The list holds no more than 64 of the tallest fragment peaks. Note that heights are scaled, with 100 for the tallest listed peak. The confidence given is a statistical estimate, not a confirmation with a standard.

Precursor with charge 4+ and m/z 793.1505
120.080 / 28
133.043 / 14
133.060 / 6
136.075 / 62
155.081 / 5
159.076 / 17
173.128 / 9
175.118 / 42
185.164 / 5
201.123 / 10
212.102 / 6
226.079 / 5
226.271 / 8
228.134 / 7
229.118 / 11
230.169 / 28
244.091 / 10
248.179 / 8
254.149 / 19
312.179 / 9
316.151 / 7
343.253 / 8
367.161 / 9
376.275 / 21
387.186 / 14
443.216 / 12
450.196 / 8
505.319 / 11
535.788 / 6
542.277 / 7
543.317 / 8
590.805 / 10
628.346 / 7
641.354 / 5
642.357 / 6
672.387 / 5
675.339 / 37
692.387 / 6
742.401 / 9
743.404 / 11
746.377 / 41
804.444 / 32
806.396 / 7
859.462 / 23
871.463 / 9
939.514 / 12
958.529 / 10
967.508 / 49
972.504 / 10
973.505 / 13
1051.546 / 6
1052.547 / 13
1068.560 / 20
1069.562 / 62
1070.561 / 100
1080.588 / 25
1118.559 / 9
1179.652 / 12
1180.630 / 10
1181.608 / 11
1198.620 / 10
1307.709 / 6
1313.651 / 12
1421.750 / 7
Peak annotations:
175.118	y1 +R
675.339	y6
746.377	y7 +A
859.462	y8 +I
958.529	y9 +V
1118.559	y10 +C[Carbamidomethyl]
343.253	b1 +[TMT6plex]-I
804.444	b6
967.508	b7 +Y
1080.588	b8 +I
1179.652	b9 +V
1307.709	b10 +Q
1421.750	b11 +N
672.387	b4-H2O
939.514	a7
367.161	internal PGPD
120.080	imm(F)
133.043	imm(C(cam))
136.075	imm(Y)
230.169	whole tag
Peptide: [TMT6plex]-IAEFGGYIVQNPGPDTYC[Carbamidomethyl]VIAGSENIR (confidence 99%)
PTMs: a TMT 6/10/11-plex tag on the N-terminus and carbamidomethylation on C18 | Calculated mass: 3168.5753 Da | Share of listed intensity explained: 45% | Bond coverage: 13 of 26 | Protein match: DNA ligase 4 (LIG4, P49917) | Residues: 682-708 | Species: Homo sapiens | Observed mass: 3168.573 Da

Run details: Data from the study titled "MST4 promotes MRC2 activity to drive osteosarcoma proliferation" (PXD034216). Taxonomy: Homo sapiens. Sample details: strain: SaOS-2; material: osteosarcoma cells; tmt mix: MST4 overexpression and empty vector control, three replicates each. Proteins were digested with trypsin. Spectra from Orbitrap Fusion, fragmentation method HCD.